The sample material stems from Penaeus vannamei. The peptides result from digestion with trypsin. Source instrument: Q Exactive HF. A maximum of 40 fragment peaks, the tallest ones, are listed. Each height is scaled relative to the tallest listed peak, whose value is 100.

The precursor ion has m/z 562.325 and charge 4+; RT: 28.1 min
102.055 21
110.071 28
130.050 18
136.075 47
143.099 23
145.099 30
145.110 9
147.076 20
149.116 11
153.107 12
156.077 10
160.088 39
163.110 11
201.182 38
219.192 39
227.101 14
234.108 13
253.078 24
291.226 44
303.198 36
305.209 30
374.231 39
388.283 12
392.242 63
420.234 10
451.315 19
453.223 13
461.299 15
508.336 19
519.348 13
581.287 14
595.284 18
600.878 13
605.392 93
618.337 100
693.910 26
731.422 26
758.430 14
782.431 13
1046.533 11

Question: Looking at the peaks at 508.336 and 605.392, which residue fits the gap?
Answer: The distance between the peaks is 97.056, which fits the residue mass of proline (P), 97.053.

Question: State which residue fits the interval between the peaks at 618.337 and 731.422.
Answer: The distance between the peaks is 113.085, which fits the residue mass of leucine or isoleucine (L/I), 113.084.

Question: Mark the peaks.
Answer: y1 +K[iTRAQ8plex] = 451.315 | y2 +G = 508.336 | y3 +P = 605.392 | y3++ = 303.198 | y4++ +K[iTRAQ8plex] = 519.348 | y5++ +Y = 600.878 | y7++ +GE = 693.910 | y8++ +E = 758.430 | b1 +[iTRAQ8plex]-S = 392.242 | b3 +PE = 618.337 | b4 +I = 731.422 | b7 +EGE = 1046.533 | a2 = 461.299 | internal PE = 227.101 | internal GEYK[iTRAQ8plex] = 782.431 | imm E = 102.055 | imm Y = 136.075 | cleaved tag = 305.209

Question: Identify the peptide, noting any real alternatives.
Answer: [iTRAQ8plex]-SPEIEGEYK[iTRAQ8plex]PGK[iTRAQ8plex] - 0.99

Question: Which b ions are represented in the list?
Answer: b1, b3, b4 and b7.